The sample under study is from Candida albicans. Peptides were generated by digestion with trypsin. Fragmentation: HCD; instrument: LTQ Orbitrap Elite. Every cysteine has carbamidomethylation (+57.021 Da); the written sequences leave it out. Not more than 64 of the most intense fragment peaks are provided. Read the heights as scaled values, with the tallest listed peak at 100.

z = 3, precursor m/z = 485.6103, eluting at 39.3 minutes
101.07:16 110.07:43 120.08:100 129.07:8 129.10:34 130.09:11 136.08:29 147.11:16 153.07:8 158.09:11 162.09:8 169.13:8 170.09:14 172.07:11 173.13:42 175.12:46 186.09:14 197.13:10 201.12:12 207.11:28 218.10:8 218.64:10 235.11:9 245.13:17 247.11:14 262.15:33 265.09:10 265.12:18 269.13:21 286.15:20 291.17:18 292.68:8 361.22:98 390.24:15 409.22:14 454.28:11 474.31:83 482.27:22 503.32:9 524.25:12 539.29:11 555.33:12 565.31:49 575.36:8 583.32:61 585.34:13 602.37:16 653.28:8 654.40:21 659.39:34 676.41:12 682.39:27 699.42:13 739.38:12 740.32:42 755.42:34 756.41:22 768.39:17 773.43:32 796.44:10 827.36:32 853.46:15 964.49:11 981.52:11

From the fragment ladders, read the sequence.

Given a precursor m/z of 485.6103 and a charge of 3+, the neutral mass equals 1453.809 Da.

The y ions, taken from the C-terminus, build up from water plus a proton (19.018):
y1 175.12: +156.10 = R
y2 262.15: +87.03 = S
y3 361.22: +99.07 = V
y4 474.31: +113.09 = L/I
y5 602.37: +128.06 = Q
y6 659.39: +57.02 = G
y7 773.43: +114.04 = N
Step from the final y ion to the whole peptide (MH+): 681.39 = residues not identified by this step

Starting from a proton (1.007), the b series reads from the N-terminus:
b2 286.15: +285.14 = a gap (could be E + R, or V + W, in either order)
b4 482.27: +196.12 = a gap (could be P + V, in either order)
b5 583.32: +101.05 = T
b6 682.39: +99.07 = V
b7 796.44: +114.05 = N
b8 853.46: +57.02 = G
b9 981.52: +128.06 = Q

From these steps alone: [gap 285.14][gap 196.12]TVNGQLVSR. Any L could be I.

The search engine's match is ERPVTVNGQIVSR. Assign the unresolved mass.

Gap 285.14 -> ER (285.144)
Gap 196.12 -> PV (196.121)
The peptide's calculated mass is 1453.800 Da.

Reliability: very strong, 99%
Labelled peaks: 361.22 y3 | 474.31 y4 | 583.32 b5 | 565.31 b5-18 | 175.12 y1 | 173.13 internal VT-28 | 659.39 y6 | 755.42 y7-18 | 262.15 y2 | 773.43 y7 | 682.39 b6 | 482.27 b4 | 654.40 a6 | 269.13 b2-17 | 286.15 b2 | 245.13 y2-17 | 101.07 imm. Q | 602.37 y5 | 853.46 b8 | 186.09 internal GQ | 585.34 y11^2 | 201.12 internal VT | 555.33 a5 | 981.52 b9 | 539.29 b10-17^2 | 172.07 internal NG | 964.49 b9-17 | 454.28 a4 | 158.09 y1-17 | 197.13 internal PV | 796.44 b7 | 169.13 internal PV-28 | 292.68 y5-18^2